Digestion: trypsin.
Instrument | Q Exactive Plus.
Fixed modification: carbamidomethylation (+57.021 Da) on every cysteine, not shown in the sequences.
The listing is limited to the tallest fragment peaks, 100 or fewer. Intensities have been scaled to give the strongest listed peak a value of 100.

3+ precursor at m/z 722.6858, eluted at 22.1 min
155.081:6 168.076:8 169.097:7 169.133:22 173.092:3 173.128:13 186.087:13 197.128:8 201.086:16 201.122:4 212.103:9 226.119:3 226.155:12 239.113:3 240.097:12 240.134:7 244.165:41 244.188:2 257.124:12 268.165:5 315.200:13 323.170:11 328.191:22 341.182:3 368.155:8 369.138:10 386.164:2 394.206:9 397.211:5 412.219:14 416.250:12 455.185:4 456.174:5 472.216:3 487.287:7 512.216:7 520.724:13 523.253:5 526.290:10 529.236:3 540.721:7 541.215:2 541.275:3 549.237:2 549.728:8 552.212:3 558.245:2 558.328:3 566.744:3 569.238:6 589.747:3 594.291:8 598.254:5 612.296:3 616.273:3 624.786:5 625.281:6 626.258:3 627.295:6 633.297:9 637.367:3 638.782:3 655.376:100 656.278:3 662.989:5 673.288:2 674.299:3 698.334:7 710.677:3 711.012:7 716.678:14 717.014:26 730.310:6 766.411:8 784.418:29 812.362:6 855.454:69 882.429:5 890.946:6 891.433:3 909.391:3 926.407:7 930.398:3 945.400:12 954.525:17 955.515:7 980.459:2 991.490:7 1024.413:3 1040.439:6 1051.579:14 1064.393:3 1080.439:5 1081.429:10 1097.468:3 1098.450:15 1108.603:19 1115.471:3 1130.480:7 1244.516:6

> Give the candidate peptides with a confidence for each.
* QGAESNKNNDGPVAEPAATAPK (near certain)

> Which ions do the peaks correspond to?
[(244.165, "y2"), (315.200, "y3"), (416.250, "y4"), (487.287, "y5"), (558.328, "y6"), (655.376, "y7"), (328.191, "y7++"), (784.418, "y8"), (855.454, "y9"), (954.525, "y10"), (1051.579, "y11"), (526.290, "y11++"), (1108.603, "y12"), (890.946, "y18++"), (186.087, "b2"), (257.124, "b3"), (386.164, "b4"), (472.216, "b9++"), (1115.471, "b11"), (558.245, "b11++"), (226.155, "y2-H2O"), (637.367, "y7-H2O"), (766.411, "y8-H2O"), (882.429, "y18-NH3++"), (168.076, "b2-H2O"), (239.113, "b3-H2O"), (240.097, "b3-NH3"), (368.155, "b4-H2O"), (369.138, "b4-NH3"), (455.185, "b5-H2O"), (456.174, "b5-NH3"), (569.238, "b6-H2O"), (812.362, "b8-NH3"), (926.407, "b9-NH3"), (1040.439, "b10-H2O"), (520.724, "b10-H2O++"), (1097.468, "b11-H2O"), (1098.450, "b11-NH3"), (549.237, "b11-H2O++"), (549.728, "b11-NH3++"), (598.254, "b12-NH3++"), (716.678, "precursor-H2O+++"), (717.014, "precursor-NH3+++"), (155.081, "int. GP"), (169.097, "int. PA"), (169.133, "int. PV-CO"), (173.092, "int. AT"), (197.128, "int. PV"), (201.086, "int. AE"), (240.134, "int. PAA"), (268.165, "int. PVA"), (341.182, "int. PAAT"), (412.219, "int. PAATA")]